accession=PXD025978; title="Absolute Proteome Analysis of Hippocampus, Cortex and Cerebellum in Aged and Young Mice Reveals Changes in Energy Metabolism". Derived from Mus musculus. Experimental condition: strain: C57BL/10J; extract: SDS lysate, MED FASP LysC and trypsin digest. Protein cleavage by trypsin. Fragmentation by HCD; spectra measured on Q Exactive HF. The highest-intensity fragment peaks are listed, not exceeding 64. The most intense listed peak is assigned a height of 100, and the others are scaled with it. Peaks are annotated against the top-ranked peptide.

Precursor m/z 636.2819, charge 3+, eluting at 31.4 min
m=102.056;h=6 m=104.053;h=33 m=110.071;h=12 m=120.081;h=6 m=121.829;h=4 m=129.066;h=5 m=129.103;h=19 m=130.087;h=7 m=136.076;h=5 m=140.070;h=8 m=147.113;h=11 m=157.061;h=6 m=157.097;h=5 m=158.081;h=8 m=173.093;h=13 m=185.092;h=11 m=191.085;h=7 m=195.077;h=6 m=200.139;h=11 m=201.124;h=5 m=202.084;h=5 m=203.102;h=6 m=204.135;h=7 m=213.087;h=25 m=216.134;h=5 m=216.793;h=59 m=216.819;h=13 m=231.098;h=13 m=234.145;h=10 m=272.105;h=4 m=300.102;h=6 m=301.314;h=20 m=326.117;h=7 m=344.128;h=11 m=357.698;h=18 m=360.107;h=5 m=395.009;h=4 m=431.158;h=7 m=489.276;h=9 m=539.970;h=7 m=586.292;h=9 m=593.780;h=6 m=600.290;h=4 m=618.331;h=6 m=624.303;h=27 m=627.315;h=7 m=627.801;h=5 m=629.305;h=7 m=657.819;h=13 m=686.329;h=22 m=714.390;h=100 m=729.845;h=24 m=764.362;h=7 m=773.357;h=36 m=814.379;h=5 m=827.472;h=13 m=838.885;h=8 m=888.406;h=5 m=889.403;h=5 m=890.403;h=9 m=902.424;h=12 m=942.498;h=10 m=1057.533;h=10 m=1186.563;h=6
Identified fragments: [(714.390, "y6"), (773.357, "y15 2+"), (104.053, "imm. M"), (213.087, "b2-H2O"), (729.845, "y14 2+"), (686.329, "y13 2+"), (129.103, "y1-H2O"), (357.698, "y6 2+"), (827.472, "y7"), (657.819, "y12 2+"), (231.098, "b2"), (344.128, "b3-H2O"), (147.113, "y1"), (1057.533, "y9"), (942.498, "y8"), (489.276, "y4"), (838.885, "y16 2+"), (431.158, "b4-H2O"), (629.305, "y11 2+"), (764.362, "y15-H2O 2+"), (130.087, "y1-NH3"), (102.056, "a1"), (593.780, "y10 2+"), (203.102, "a2"), (1186.563, "y10"), (202.084, "SGG internal"), (889.403, "y17 2+"), (129.066, "GA internal")]
First choice: ETMSSGGAEDDIPQGERK, probability 0.90
Mods: none | Calculated mass: 1905.8374 Da | Error: -7.1 ppm | Backbone bonds with an ion: 14 of 17 | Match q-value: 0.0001 | Source protein: Protein SCAI (Scai, Q8C8N2) | Organism: Mus musculus | Order not shown by the fragments: P13-Q14, G15-R17